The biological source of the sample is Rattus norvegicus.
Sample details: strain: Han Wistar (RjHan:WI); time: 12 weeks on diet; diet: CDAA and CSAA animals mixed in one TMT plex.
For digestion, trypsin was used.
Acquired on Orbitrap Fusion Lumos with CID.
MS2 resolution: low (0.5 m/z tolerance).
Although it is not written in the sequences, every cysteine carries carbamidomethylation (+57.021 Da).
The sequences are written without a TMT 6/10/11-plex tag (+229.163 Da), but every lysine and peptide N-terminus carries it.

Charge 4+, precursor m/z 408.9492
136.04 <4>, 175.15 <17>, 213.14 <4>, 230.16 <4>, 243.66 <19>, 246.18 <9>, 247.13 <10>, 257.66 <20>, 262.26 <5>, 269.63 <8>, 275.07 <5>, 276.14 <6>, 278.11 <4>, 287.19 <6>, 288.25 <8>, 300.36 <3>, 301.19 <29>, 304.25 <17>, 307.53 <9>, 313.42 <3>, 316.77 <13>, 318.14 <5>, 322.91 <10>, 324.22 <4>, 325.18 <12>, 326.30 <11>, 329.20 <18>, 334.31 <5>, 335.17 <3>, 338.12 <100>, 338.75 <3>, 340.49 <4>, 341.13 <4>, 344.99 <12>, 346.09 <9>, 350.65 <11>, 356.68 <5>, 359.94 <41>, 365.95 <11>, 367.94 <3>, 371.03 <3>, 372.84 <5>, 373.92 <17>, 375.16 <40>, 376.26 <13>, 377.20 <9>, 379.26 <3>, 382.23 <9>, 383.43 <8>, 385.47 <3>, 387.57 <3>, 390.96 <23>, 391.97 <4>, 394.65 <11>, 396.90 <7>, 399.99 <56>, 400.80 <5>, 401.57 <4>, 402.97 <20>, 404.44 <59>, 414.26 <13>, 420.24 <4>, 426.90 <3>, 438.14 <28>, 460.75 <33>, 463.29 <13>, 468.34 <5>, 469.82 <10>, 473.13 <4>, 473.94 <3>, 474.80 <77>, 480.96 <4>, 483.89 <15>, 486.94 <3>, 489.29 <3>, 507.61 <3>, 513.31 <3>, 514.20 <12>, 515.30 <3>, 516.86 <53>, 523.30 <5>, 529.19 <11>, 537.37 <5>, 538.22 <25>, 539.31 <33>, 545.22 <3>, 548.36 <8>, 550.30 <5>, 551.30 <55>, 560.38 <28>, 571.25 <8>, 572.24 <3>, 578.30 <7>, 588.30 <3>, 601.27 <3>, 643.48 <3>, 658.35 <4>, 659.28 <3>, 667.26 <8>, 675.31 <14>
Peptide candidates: {"FHSPMHEYAER": "99%"}
PTMs: only the fixed ones
Formula: C70[13C]4H106N19[15N]O20S
Calculated monoisotopic mass: 1631.7718 Da
Intensity explained: 37%
Bonds covered: 8 of 10
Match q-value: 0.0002
From protein: Alanine--glyoxylate aminotransferase 2, mitochondrial (Agxt2, Q64565)
Location: 140-150
Organism: Rattus norvegicus
Neutral mass: 1631.768 Da
Peptide ends: one end was not made by the enzyme
Peak identities:
b6-H2O++: 474.80
precursor-H2O++++: 404.44
y8++: 516.86
y3+: 375.16
b7-H2O++: 539.31
b3++: 301.19
y9++: 560.38
y4+: 538.22
b2++: 257.66
y6++: 402.97
y2+: 304.25
y1+: 175.15
b6++: 483.89
y3+ M+1: 376.26
b2+: 514.20
y5+: 667.26
imm Y: 136.04
b2+ M+1: 515.30
b3+: 601.27